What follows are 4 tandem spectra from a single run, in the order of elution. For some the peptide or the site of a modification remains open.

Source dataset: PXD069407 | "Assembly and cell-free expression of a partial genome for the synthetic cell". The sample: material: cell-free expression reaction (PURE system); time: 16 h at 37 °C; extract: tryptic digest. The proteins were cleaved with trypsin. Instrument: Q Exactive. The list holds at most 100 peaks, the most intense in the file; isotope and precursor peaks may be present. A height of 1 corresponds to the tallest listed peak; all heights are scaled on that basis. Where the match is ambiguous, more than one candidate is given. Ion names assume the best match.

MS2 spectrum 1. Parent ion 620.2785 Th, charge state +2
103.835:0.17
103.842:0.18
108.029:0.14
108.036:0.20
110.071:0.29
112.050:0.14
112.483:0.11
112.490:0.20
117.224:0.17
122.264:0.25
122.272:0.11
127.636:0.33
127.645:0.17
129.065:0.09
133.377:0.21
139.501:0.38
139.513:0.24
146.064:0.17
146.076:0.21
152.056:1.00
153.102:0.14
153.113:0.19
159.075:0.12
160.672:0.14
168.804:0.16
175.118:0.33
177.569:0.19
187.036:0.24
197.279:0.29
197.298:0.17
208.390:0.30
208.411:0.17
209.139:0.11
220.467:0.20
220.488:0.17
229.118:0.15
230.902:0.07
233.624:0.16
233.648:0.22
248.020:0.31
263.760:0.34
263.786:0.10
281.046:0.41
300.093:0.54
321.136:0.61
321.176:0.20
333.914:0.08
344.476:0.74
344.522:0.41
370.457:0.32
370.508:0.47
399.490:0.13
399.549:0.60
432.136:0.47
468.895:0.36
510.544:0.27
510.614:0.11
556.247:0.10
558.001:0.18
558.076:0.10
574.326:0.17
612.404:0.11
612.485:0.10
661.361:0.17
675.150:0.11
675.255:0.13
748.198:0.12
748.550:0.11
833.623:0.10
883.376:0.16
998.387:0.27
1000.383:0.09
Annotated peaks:
mz,ion
175.12,y_1
574.33,y_5
661.36,y_6
883.38,y_7
998.39,y_8
556.25,y_9 2+
129.07,b_2
Sequence: GALDC(+119.00)SGVKDR
Estimated probability: 0.40

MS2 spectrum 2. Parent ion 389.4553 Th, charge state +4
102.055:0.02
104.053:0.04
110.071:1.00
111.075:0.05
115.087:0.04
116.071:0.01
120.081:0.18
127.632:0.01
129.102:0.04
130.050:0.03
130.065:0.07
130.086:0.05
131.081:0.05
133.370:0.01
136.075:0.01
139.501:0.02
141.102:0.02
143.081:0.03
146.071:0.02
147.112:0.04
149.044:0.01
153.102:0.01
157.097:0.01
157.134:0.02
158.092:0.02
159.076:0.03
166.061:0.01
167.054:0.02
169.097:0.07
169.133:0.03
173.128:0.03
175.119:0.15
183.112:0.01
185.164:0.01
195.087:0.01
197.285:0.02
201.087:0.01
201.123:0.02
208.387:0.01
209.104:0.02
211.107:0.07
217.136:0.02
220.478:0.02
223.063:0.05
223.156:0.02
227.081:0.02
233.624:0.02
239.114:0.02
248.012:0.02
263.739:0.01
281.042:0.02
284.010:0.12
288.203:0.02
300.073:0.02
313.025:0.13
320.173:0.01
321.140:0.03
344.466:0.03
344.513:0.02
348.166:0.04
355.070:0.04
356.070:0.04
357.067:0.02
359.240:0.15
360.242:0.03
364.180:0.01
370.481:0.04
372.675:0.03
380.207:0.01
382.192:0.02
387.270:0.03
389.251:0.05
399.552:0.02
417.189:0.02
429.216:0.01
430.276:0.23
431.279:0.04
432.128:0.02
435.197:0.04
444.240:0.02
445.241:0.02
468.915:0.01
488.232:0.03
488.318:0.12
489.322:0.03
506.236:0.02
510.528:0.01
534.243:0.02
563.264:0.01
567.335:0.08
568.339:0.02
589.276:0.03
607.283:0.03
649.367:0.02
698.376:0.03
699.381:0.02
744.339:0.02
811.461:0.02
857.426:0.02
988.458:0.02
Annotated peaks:
mz,ion
175.12,y_1
288.20,y_2
359.24,y_3
430.28,y_4
567.34,y_5
698.38,y_6
811.46,y_7
211.11,b_2
348.17,b_3
435.20,b_4
506.24,b_5
607.28,b_6
744.34,b_7
372.68,b_7 2+
857.43,b_8
429.22,b_8 2+
988.46,b_9
563.26,b_10 2+
158.09,y_1-NH3
417.19,b_4-H2O
589.28,b_6-H2O
183.11,a_2
320.17,a_3
115.09,internal AA-CO
131.08,internal SA-CO
143.08,internal AA
159.08,internal SA
209.10,internal HA
239.11,internal TH
382.19,internal HLM
104.05,immonium M
110.07,immonium H
111.08,immonium H isotope
360.24,y_3 isotope
431.28,y_4 isotope
568.34,y_5 isotope
699.38,y_6 isotope
Sequence: LN(-17.03)HSATHLMHAALR
Estimated probability: 0.70

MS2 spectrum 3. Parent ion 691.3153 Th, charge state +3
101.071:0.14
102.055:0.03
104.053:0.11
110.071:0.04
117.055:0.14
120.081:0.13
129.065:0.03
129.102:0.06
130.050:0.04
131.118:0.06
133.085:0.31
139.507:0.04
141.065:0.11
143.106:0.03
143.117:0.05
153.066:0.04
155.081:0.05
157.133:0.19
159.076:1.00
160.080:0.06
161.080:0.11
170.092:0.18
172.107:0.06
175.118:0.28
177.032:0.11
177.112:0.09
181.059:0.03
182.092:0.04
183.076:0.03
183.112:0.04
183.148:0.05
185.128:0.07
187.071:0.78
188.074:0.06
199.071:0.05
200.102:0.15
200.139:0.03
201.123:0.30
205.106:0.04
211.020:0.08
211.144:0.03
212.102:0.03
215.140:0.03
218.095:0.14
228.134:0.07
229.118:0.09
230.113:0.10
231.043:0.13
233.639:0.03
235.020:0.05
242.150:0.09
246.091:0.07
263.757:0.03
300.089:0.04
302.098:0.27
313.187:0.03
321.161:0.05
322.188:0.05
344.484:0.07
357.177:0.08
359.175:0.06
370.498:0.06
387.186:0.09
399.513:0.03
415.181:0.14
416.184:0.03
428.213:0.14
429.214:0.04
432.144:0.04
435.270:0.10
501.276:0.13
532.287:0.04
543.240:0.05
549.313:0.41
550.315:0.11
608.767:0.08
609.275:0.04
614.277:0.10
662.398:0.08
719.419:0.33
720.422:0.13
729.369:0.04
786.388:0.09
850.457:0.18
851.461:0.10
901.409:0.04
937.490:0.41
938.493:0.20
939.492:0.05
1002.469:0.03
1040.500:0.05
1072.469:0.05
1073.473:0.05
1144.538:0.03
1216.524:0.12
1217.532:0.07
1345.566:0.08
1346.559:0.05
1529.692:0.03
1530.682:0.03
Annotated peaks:
mz,ion
175.12,y_1
322.19,y_2
435.27,y_3
549.31,y_4
662.40,y_5
719.42,y_6
850.46,y_7
937.49,y_8
1345.57,y_9
1529.69,y_11
187.07,b_2
302.10,b_3
415.18,b_4
543.24,b_5
614.28,b_6
532.29,y_4-NH3
159.08,a_2
387.19,a_4
157.13,internal AI-CO
172.11,internal QA-CO
185.13,internal AI
200.10,internal QA
200.14,internal IN-CO
201.12,internal DL-CO
228.13,internal IN
229.12,internal DL
242.15,internal LQ
313.19,internal LQA
357.18,internal DLQ
428.21,internal ADLQ
101.07,immonium Q
104.05,immonium M
120.08,immonium F
160.08,a_2 isotope
188.07,b_2 isotope
416.18,b_4 isotope
429.21,internal ADLQ isotope
550.32,y_4 isotope
720.42,y_6 isotope
851.46,y_7 isotope
938.49,y_8 isotope
939.49,y_8 2nd isotope
1346.56,y_9 isotope
Sequence: DADLQAIC(+305.07)SMGINLFR
Estimated probability: 0.90

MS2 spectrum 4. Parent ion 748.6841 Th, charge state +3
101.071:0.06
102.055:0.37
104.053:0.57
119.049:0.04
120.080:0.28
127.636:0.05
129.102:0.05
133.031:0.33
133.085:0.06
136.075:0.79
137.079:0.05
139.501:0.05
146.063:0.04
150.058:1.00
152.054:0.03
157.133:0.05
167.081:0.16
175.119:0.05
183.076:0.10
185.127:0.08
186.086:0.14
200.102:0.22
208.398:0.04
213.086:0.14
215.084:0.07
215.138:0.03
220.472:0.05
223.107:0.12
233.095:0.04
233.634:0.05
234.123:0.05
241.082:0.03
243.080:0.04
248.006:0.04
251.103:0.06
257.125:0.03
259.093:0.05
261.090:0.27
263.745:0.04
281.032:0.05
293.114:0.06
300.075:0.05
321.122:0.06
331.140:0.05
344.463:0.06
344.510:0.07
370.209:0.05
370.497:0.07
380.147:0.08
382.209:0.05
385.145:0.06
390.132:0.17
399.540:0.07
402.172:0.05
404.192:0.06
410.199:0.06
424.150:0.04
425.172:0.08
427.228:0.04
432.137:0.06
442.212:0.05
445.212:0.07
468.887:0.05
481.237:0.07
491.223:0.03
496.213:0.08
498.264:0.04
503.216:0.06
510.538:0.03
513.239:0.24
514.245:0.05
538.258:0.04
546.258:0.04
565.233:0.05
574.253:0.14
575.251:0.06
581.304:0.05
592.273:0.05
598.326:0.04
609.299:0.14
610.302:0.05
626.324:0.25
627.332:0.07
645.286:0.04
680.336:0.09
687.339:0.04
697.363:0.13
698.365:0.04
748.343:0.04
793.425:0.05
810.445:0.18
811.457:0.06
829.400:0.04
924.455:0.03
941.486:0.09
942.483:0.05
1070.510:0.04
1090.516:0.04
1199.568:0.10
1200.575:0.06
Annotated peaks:
mz,ion
150.06,y_1
200.10,b_2
513.24,b_5
626.32,b_6
697.36,b_7
810.45,b_8
941.49,b_9
1070.51,b_10
1199.57,b_11
261.09,y_2-H2O
424.15,y_3-H2O
183.08,b_2-NH3
425.17,b_4-NH3
496.21,b_5-NH3
609.30,b_6-NH3
680.34,b_7-NH3
793.43,b_8-NH3
924.46,b_9-NH3
598.33,a_6
157.13,internal AI-CO
185.13,internal AI
186.09,internal NA
223.11,internal SY-CO
241.08,internal EE-H2O
251.10,internal SY
257.13,internal QQ
259.09,internal EE
293.11,internal YE
370.21,internal NAIA
380.15,internal SYE
390.13,internal MEE
404.19,internal AANF
427.23,internal QNAI
445.21,internal ALME
503.22,internal LMEE
101.07,immonium Q
102.06,immonium E
104.05,immonium M
120.08,immonium F
136.08,immonium Y
137.08,immonium Y isotope
514.25,b_5 isotope
610.30,b_6-NH3 isotope
627.33,b_6 isotope
698.37,b_7 isotope
942.48,b_9 isotope
1200.58,b_11 isotope
Sequence: AQQNAIALMEEIAANFSYEM
Estimated probability: 0.99